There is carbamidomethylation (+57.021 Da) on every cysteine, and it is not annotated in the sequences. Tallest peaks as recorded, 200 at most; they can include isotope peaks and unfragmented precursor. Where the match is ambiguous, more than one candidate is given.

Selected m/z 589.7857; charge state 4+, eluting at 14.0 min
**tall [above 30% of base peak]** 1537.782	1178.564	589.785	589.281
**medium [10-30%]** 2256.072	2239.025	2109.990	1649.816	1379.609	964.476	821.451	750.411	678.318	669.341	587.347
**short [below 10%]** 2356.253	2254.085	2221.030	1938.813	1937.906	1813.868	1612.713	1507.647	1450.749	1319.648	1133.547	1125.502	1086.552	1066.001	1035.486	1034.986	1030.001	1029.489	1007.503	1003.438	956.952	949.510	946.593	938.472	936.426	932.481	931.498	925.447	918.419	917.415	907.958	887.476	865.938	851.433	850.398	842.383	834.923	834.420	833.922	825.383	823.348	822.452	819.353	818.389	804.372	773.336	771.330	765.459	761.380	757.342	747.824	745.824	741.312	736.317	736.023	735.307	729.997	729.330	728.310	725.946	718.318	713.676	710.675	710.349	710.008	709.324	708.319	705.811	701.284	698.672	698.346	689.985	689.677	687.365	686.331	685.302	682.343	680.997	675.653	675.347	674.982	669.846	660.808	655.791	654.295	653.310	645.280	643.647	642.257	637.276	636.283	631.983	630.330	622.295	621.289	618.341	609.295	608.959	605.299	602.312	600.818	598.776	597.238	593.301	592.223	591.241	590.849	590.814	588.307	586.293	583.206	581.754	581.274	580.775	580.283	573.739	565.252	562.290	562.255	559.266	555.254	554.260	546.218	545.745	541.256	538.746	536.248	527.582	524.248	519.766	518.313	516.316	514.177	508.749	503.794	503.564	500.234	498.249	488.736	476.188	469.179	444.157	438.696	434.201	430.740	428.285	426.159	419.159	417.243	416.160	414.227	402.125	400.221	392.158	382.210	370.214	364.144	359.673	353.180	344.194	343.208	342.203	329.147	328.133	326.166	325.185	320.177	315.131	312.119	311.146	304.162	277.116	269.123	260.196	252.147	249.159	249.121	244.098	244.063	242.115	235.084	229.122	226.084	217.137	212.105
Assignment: VEAENFESIHNHQAYAVIER 99%
Elemental formula: C103H154N30O34
Theoretical neutral mass: 2355.1244 Da
Precursor error: -4.5 ppm
Explained intensity: 46%
Cleavages seen: 17 of 19
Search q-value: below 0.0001
Order taken from the database: V1-E2, E19-R20
Fragment annotation: 229.12: b_2 | 304.16: y_2 | 315.13: int. AEN | 342.20: int. VIE | 400.22: y_3-NH3 | 417.24: y_3 | 434.20: int. QAYA | 516.32: y_4 | 536.25: b_14+++ | 587.35: y_5 | 589.79: precursor++++ | 600.82: y_10++ | 605.30: y_15+++ | 669.34: y_11++ | 669.85: y_11++ M+1 | 686.33: y_17+++ | 710.01: y_18+++ | 710.35: y_18+++ M+1 | 750.41: y_6 | 819.35: b_7 | 821.45: y_7 | 822.45: y_7 M+1 | 833.92: y_14++ | 834.42: y_14++ M+1 | 834.92: y_14++ M+2 | 931.50: y_8-H2O | 932.48: y_8-NH3 | 949.51: y_8 | 964.48: y_16++ | 1086.55: y_9 | 1178.56: precursor++ | 1319.65: y_11-H2O | 1450.75: y_12 | 1537.78: y_13 | 1649.82: y_14-NH3 | 1813.87: y_15 | 2109.99: y_18-H2O | 2239.03: y_19-H2O

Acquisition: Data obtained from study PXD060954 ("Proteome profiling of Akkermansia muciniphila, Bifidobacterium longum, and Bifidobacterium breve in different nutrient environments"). Sample species: Akkermansia muciniphila ATCC BAA-835. Recorded for this sample: strain: ATCC BAA-835; treatment: monoculture; medium: BHI base medium; material: cell pellet; time: 24 h. For digestion, trypsin was used. Data were collected on timsTOF Pro.